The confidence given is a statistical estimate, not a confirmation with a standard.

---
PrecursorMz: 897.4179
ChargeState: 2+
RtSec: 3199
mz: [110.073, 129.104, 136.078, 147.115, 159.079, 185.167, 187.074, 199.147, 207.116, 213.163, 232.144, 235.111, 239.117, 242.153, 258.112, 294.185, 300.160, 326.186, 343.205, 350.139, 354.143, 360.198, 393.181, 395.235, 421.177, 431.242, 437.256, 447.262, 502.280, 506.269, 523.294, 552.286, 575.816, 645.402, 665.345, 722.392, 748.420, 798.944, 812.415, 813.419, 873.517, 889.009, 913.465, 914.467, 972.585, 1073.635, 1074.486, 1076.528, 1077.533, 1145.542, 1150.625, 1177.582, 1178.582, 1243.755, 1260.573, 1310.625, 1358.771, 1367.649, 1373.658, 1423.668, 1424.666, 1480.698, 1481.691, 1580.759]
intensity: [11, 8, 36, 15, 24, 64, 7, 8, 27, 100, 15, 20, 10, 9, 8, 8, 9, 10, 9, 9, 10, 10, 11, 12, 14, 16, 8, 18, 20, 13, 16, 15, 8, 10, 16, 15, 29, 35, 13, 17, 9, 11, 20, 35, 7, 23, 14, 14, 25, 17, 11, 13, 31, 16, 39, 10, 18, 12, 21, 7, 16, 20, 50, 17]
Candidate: YAN[Deamidated]AIDAC[Carbamidomethyl]DYIQTFK (very high)
Modified residues: deamidation on N3 and carbamidomethylation on C8; Formula: C80H116N18O27S; Monoisotopic mass: 1792.7978 Da; Bonds covered: 10 of 14; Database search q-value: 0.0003; Protein match: Glutamine synthetase (glnA, A0AAW9JX88); Position in protein: 201-215; Protein's organism: Carnobacterium maltaromaticum; Measured neutral mass: 1792.821 Da
Interpreted peaks:
y1-H2O: 129.10
imm(Y): 136.08
y1: 147.12
a2: 207.12
b2: 235.11
internal AN[Deamidated]A: 258.11
y2: 294.19
internal N[Deamidated]AI: 300.16
internal IQT: 343.21
b3: 350.14
a4: 393.18
y3: 395.24
b4: 421.18
y4-NH3: 506.27
y4: 523.29
y7: 914.47
y9: 1145.54
y10: 1260.57
y11: 1373.66

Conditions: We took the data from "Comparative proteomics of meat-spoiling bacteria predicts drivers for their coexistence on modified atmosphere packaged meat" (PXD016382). Recorded for this sample: material: bacterial cells; medium: meat simulation medium; time: exponential growth phase. Protease: trypsin. MS/MS on Q Exactive HF-X, fragmentation by HCD.